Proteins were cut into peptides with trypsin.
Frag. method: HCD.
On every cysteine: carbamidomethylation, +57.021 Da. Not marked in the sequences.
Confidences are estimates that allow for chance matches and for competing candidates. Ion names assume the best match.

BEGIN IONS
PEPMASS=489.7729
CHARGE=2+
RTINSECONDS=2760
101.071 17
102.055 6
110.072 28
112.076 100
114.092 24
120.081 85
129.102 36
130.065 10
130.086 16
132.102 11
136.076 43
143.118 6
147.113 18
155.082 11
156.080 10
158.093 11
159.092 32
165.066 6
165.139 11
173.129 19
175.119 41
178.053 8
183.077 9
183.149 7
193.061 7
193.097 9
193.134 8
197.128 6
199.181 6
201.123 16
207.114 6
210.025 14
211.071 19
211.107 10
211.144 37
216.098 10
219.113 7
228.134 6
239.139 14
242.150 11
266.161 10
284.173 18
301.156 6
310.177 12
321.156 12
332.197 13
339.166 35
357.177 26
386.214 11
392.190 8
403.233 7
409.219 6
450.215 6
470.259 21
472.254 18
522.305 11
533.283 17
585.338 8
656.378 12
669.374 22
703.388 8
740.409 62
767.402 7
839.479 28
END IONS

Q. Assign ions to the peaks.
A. a(1) 112.076 | F immonium 120.081 | y(6) 740.409 | Y immonium 136.076 | y(1) 175.119 | a(2) 211.144 | y(7) 839.479 | y(5) 669.374 | b(2) 239.139 | internal AFL 332.197 | b(3) 310.177 | y(2)-NH3 321.156 | y(1)-NH3 158.093 | y(4) 522.305 | y(3)-NH3 392.190 | internal AFLA 403.233 | internal AF 219.113 | y(3) 409.219

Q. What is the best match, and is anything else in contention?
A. (+42.01)-PVAFLAYR (confidence 0.99)

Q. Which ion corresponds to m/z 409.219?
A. You are looking at y(3) at m/z 409.219, which corresponds to the last 3 residues (AYR), charge 1+.

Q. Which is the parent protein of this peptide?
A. Oligosaccharyltransferase complex subunit OSTC (OSTC, Q9NRP0), residues 71 to 78.

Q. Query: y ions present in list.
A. y1, y3, y4, y5, y6 and y7.